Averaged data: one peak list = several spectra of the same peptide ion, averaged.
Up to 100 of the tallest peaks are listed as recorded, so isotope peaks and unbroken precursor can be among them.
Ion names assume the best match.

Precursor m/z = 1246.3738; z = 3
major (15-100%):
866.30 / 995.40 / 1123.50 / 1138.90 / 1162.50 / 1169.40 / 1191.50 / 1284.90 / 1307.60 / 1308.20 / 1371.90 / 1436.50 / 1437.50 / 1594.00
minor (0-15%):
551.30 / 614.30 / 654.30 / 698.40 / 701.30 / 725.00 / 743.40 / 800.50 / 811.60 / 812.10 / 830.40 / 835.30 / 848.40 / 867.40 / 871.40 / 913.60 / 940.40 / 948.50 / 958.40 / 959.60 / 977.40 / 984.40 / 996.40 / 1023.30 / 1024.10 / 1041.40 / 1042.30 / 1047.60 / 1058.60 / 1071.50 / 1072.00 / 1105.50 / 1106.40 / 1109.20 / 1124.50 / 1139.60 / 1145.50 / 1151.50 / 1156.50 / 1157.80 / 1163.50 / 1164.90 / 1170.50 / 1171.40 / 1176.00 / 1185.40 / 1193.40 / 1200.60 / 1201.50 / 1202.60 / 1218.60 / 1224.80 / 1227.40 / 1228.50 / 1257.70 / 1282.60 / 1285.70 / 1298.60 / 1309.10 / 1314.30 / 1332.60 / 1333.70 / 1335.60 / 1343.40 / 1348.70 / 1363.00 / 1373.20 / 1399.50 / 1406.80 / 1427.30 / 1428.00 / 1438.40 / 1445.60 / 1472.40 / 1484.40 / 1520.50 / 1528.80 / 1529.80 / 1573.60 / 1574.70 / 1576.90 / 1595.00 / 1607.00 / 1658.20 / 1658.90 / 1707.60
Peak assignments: 551.30 (y5), 866.30 (y8 +PSM), 995.40 (y9 +E), 1123.50 (y10 +K), 1284.90 (y24^2+), 1348.70 (y25^2+ +K), 940.40 (b9), 1041.40 (b10 +T), 1169.40 (b11 +K), 1201.50 (b23^2+), 1307.60 (b25^2+ +VL), 1371.90 (b26^2+ +K), 1436.50 (b27^2+ +E), 1594.00 (b30^2+ +PSM), 1658.20 (b31^2+ +Q), 1707.60 (b32^2+ +V), 1138.90 (b32^3+), 1162.50 (b33^3+ +A), 1191.50 (b34^3+ +S), 996.40 (y9 isotope), 1042.30 (b10 isotope), 1124.50 (y10 isotope), 1170.50 (b11 isotope)
Call: MLAAVVLLETKPGLPILMILVDAVLKEPSMQVASF
How sure: near certain
Modifications: none | Formula: C173H294N38O46S3 | Calculated mass: 3736.0997 Da | Backbone bonds with an ion: 12 of 34 | Species: Gallus gallus | Order not fixed by the main ion series: M1-E9, P12-A23, V24-L25, P28-M30

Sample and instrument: Organism(s): Gallus gallus. Frag. method: CID. Fragment m/z values are accurate only to about 0.5.